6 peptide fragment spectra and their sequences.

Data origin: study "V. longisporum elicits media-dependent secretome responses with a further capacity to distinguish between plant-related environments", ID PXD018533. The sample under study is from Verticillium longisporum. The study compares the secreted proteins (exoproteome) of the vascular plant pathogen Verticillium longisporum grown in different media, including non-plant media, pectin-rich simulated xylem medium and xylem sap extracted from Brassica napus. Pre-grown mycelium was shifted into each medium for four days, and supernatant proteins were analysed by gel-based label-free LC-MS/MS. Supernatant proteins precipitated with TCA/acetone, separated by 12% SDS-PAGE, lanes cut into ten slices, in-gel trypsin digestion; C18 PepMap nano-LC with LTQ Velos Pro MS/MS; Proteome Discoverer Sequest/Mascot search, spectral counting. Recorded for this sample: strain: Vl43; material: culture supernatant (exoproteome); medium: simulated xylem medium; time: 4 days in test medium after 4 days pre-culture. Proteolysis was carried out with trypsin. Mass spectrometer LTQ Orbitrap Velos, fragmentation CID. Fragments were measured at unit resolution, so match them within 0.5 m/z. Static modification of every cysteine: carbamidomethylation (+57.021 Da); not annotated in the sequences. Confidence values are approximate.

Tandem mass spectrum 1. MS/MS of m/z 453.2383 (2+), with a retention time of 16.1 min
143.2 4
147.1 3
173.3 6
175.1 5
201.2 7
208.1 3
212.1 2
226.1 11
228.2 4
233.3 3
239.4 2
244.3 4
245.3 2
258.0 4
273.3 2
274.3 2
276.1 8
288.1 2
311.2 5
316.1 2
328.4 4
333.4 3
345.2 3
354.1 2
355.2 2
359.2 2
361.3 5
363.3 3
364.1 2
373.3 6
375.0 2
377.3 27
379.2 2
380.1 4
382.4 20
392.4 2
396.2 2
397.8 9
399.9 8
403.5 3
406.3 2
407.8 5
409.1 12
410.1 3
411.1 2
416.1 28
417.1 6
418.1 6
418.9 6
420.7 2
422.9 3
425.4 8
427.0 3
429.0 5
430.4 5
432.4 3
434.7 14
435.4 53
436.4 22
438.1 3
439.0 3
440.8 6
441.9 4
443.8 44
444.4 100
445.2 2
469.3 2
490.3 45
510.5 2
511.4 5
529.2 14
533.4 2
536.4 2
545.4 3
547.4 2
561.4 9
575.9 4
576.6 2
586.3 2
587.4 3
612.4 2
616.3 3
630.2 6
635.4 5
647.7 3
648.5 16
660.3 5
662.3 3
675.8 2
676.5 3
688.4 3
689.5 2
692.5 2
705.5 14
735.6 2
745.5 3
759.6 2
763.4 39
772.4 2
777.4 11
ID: AADSALTTR, probability 99%
Formula: C36H64N12O15; Precursor error: +0.7 ppm; Matched intensity: 42%; Bonds covered: 7 of 8; Protein: Alpha-L-arabinofuranosidase A like protein (HYQ45_000663, A0A8I3A0N2); Location: 491-499
Identified fragments:
* 143.2 = b2
* 175.1 = y1
* 276.1 = y2
* 345.2 = b4
* 377.3 = y3
* 382.4 = y7++
* 416.1 = b5
* 417.1 = b5 M+1
* 444.4 = precursor-H2O++
* 490.3 = y4
* 529.2 = b6
* 561.4 = y5
* 648.5 = y6
* 763.4 = y7

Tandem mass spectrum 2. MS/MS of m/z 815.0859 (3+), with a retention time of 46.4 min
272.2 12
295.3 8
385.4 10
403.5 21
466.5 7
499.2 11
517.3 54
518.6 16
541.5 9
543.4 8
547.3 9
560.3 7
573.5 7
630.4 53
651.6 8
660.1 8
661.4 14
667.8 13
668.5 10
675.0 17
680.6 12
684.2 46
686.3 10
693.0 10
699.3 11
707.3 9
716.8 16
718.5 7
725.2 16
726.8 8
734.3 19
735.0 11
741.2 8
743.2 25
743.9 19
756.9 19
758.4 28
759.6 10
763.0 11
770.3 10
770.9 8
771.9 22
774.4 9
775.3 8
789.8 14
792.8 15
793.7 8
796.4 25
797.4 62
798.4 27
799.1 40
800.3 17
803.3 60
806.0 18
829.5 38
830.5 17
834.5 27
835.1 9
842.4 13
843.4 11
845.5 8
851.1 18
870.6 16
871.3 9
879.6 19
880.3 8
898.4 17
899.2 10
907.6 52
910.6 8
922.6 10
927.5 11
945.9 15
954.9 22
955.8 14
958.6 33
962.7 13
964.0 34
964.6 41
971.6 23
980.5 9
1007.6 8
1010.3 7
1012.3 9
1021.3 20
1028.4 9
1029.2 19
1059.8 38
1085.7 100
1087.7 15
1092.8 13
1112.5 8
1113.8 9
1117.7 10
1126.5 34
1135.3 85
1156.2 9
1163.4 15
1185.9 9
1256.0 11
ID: GTTGAGGAIGGDLKDLTQ[Deamidated]AQINEVR, probability 95%
Formula: C101H171N31O39; Precursor error: +0.3 ppm; Matched intensity: 39%; Bonds covered: 14 of 24
Identified fragments:
* 403.5 = y3
* 517.3 = y4
* 573.5 = b8
* 630.4 = y5
* 668.5 = b9-H2O
* 686.3 = b9 or y20+++
* 693.0 = b16++
* 758.4 = y6
* 799.1 = b18-H2O++
* 829.5 = y7
* 830.5 = y7 M+1
* 851.1 = y15++
* 879.6 = y16++
* 907.6 = b20++
* 958.6 = y8
* 964.0 = b21++
* 971.6 = y18++
* 1021.3 = b22++
* 1059.8 = y9
* 1085.7 = b23++
* 1092.8 = y22++
* 1135.3 = b24++

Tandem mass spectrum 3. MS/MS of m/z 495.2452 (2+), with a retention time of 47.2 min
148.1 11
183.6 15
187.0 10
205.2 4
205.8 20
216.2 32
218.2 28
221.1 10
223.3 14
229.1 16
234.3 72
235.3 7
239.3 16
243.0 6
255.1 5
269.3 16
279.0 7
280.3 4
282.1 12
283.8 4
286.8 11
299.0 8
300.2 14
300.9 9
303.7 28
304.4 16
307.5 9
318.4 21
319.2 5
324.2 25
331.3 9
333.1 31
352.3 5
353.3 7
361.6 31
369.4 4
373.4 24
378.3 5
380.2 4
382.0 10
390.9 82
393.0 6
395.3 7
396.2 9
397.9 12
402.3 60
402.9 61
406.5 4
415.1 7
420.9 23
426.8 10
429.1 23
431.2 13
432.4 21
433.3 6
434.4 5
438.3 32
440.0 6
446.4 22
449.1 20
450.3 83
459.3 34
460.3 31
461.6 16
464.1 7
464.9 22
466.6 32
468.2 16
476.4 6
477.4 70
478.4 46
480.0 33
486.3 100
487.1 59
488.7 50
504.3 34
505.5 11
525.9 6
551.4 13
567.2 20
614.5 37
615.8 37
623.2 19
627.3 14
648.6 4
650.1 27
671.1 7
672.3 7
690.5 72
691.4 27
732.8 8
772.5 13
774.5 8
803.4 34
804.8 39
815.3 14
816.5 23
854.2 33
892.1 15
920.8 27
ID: GELWWE[Methyl]R, probability 90%
Formula: C47H64N12O12; Precursor error: -0.8 ppm; Matched intensity: 15%; Bonds covered: 5 of 6
Identified fragments:
* 187.0 = b2
* 282.1 = b3-H2O
* 300.2 = b3
* 318.4 = y2
* 402.3 = y5++
* 468.2 = b4-H2O
* 504.3 = y3
* 505.5 = y3 M+1
* 690.5 = y4
* 691.4 = y4 M+1
* 803.4 = y5
* 815.3 = b6

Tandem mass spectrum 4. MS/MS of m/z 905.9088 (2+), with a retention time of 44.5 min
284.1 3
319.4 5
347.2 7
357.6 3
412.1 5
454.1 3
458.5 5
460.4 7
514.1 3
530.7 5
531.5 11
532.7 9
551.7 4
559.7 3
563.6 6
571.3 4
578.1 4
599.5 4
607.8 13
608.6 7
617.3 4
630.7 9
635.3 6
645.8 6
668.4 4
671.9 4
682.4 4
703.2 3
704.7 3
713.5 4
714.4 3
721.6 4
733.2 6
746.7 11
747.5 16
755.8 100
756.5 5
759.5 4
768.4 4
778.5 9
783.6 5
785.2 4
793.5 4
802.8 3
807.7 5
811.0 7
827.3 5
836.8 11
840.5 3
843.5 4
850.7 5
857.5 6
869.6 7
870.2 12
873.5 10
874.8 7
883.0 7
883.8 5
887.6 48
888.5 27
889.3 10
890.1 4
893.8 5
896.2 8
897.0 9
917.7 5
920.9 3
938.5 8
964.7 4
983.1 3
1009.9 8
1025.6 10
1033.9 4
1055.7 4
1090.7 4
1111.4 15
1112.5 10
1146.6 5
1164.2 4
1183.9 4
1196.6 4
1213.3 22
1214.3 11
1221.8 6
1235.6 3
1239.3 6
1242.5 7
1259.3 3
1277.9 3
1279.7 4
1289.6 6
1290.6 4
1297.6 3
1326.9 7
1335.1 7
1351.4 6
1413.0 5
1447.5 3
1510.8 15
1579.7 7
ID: WNPSITSSCGNFLN[Deamidated]GR, probability 98%
Formula: C77H115N23O26S; Precursor error: -4.1 ppm; Matched intensity: 25%; Bonds covered: 7 of 15
Identified fragments:
* 347.2 = y3
* 460.4 = y4
* 682.4 = b6-NH3
* 755.8 = y14++
* 768.4 = b7-H2O
* 778.5 = y7
* 873.5 = b8
* 897.0 = precursor-H2O++
* 938.5 = y8
* 1025.6 = y9
* 1196.6 = y11-NH3
* 1510.8 = y14
* 1579.7 = b14

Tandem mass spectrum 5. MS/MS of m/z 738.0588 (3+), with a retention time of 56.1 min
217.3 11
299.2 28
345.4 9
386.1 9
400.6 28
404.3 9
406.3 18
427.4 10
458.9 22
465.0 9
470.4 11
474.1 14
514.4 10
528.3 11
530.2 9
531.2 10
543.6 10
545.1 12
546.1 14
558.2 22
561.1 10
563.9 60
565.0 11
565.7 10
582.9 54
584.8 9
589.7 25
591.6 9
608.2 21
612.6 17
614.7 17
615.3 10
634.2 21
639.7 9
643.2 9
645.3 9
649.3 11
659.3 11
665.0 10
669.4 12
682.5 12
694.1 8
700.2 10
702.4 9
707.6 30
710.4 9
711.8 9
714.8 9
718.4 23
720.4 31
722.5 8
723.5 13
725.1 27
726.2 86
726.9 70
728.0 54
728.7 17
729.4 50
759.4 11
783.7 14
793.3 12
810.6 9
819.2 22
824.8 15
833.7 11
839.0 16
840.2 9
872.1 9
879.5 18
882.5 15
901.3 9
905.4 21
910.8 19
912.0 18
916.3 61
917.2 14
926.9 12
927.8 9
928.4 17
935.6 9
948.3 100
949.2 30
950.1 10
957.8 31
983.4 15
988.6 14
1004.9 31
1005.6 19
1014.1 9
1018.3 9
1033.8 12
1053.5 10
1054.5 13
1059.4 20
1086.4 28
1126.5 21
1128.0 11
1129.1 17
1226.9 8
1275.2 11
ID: NALTSAALWGTPLPLNADGTTK, probability 85%
Formula: C98H158N26O32; Precursor error: +0.5 ppm; Matched intensity: 24%; Bonds covered: 9 of 21
Identified fragments:
* 299.2 = b3
* 406.3 = y4
* 558.2 = b6
* 563.9 = y11++
* 726.9 = y14-H2O++
* 819.2 = y8
* 916.3 = y9
* 917.2 = y9 M+1
* 928.4 = b9
* 957.8 = y19++
* 1004.9 = y20-H2O++
* 1014.1 = y20++
* 1033.8 = b21++
* 1086.4 = b11
* 1126.5 = y11

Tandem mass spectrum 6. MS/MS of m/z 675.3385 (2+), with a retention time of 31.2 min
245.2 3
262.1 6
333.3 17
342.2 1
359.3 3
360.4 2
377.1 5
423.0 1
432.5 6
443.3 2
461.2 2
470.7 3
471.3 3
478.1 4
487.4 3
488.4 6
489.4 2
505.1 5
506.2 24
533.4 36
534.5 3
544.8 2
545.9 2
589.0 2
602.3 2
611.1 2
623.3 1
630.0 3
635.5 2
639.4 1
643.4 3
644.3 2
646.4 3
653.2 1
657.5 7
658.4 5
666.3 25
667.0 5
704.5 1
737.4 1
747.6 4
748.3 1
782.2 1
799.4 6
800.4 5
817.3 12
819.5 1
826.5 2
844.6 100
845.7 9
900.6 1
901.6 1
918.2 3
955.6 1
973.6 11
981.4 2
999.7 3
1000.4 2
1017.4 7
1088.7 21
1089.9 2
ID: FNDQ[Deamidated]PTITVGTR, probability 99%
Formula: C58H92N16O21; Precursor error: +0.1 ppm; Matched intensity: 75%; Bonds covered: 8 of 11
Identified fragments:
* 245.2 = b2-NH3
* 262.1 = b2
* 333.3 = y3
* 359.3 = b3-H2O
* 377.1 = b3
* 432.5 = y4
* 487.4 = y9++
* 488.4 = b4-H2O
* 506.2 = b4
* 533.4 = y5
* 534.5 = y5 M+1
* 646.4 = y6
* 666.3 = precursor-H2O++
* 747.6 = y7
* 799.4 = b7-H2O
* 817.3 = b7
* 844.6 = y8
* 845.7 = y8 M+1
* 973.6 = y9
* 999.7 = b9-H2O
* 1088.7 = y10